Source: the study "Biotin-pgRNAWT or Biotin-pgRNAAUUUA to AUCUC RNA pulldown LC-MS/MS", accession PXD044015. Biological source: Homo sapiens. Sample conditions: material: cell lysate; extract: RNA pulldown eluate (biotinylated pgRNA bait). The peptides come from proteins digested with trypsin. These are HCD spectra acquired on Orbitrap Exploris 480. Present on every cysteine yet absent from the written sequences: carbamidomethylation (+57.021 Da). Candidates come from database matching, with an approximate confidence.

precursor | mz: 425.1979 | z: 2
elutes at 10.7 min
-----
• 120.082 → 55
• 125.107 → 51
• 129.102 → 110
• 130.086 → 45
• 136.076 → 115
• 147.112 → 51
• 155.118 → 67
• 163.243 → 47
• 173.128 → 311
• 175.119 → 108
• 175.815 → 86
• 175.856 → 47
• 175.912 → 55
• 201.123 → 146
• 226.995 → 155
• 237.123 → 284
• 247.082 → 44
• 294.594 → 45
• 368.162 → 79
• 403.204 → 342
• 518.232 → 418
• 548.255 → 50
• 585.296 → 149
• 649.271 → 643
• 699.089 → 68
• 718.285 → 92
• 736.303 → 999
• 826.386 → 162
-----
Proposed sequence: LSMDNNR
Match confidence: 99%
PTMs: none
Formula: C32H56N12O13S
Theoretical neutral mass: 848.3811 Da
Cleavages seen: 5 of 6
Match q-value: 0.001
Neutral mass: 848.381 Da
Peptide ends: one end was not made by the enzyme
Order not fixed by the main ion series: none
Labelled peaks:
175.12 y1
403.20 y3
518.23 y4
649.27 y5
736.30 y6
201.12 b2
173.13 a2